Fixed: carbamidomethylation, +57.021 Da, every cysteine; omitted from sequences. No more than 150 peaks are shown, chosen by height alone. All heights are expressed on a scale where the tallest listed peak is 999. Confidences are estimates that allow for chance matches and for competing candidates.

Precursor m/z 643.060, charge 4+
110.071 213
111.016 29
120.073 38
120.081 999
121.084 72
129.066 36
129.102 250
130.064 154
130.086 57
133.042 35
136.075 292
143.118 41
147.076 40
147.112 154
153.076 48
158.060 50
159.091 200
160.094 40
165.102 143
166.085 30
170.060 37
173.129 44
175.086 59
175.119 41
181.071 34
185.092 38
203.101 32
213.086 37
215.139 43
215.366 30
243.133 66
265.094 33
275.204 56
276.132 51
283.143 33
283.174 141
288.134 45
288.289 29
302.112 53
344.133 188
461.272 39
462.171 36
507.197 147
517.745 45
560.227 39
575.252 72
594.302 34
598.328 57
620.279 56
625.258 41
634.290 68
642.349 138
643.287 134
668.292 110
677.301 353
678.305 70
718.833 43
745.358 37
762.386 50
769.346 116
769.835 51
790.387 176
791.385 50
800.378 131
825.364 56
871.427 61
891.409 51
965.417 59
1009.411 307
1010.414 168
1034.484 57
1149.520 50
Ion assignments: 677.301 = b5; 136.075 = imm(Y); 129.102 = y1-H2O; 110.071 = imm(H); 159.091 = imm(W); 344.133 = b2; 790.387 = b6; 147.112 = y1; 507.197 = b3; 800.378 = y7; 769.346 = y13 2+; 668.292 = y11 2+; 575.252 = y10 2+; 678.305 = b5 M+1; 243.133 = internal IE; 871.427 = y8; 598.328 = y5; 1034.484 = y9; 130.086 = y1-NH3; 825.364 = y14-NH3 2+; 620.279 = b4; 275.204 = y2; 302.112 = internal WD; 791.385 = b6 M+1; 762.386 = a6; 1149.520 = y10; 153.076 = a1; 517.745 = y9 2+; 288.134 = internal TW; 718.833 = y12 2+; 215.139 = internal IE-CO; 160.094 = imm(W) M+1; 461.272 = y4; 185.092 = internal TT-H2O; 181.071 = b1; 203.101 = internal TT
Best hit: [+43.0058]-HYYIGIIETTWDYASDHGEKK (confidence 90%)
Taxon: Homo sapiens | Precursor neutral mass: 2568.211 Da | Residues whose order the peaks leave open: I7-E8, S15-D16, G18-E19

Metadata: Sampled organism(s): Homo sapiens. Sample conditions: material: urine; clinical group: healthy; extract: protein fraction (ultrafiltration retentate, digested); fraction: fraction 7-9; method: LC-MS/MS, Q Exactive. The data were collected using HCD fragmentation.